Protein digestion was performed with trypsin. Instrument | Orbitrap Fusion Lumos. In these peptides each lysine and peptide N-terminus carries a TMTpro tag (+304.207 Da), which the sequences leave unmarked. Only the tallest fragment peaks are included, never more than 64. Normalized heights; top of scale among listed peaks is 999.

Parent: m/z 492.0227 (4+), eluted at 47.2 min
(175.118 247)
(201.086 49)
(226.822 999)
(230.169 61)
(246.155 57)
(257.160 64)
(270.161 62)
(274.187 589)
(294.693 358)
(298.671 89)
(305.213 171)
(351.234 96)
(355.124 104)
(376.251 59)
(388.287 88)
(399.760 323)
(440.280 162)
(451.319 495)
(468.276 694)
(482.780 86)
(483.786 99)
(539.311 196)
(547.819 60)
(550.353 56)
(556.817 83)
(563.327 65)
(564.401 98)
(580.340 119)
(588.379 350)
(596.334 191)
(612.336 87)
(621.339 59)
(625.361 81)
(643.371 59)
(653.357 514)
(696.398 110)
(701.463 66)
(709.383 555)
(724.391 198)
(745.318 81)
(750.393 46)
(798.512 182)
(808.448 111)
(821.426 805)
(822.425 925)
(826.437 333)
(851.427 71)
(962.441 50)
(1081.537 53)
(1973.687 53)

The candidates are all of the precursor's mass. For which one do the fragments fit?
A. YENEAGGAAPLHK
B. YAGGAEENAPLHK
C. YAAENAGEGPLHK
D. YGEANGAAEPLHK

B, YAGGAEENAPLHK.

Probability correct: 0.99
What each peak is:
y2²⁺: 294.693
whole tag: 305.213
y3²⁺: 351.234
y4²⁺: 399.760
a1: 440.280
y1: 451.319
b1: 468.276
y6-NH3²⁺: 483.786
b2: 539.311
y7-H2O²⁺: 547.819
y7²⁺: 556.817
y2: 588.379
b3: 596.334
y8-H2O²⁺: 612.336
y8²⁺: 621.339
a4: 625.361
b4: 653.357
a5: 696.398
y3: 701.463
b5: 724.391
y4: 798.512